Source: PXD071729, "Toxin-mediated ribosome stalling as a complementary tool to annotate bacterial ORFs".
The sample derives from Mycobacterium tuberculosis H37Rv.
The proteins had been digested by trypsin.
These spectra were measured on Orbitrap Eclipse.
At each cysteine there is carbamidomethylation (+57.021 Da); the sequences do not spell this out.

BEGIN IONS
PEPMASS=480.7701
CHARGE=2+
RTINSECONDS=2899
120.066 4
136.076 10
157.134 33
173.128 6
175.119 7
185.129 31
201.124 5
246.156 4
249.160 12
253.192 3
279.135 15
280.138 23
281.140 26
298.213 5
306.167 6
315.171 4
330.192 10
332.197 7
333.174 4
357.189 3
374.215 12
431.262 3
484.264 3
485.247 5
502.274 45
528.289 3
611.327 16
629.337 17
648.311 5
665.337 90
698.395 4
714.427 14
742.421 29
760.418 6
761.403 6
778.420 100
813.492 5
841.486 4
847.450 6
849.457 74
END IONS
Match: ISTDIVNAK
Posterior probability: 90%
Modified residues: none | Chemical formula: C41H73N11O15 | Monoisotopic mass: 959.5288 Da | Mass error: -3.2 ppm | Share of listed intensity explained: 11% | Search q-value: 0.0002 | Protein's organism: Mycobacterium tuberculosis | Precursor neutral mass: 959.526 Da
Assignments: 332.197: y3 +NAK, 431.262: y4 +V, 330.192: y6^2 +DI, 760.418: y7 +T, 847.450: y8 +S, 201.124: b2 +IS, 315.171: y3-NH3, 742.421: y7-H2O, 173.128: a2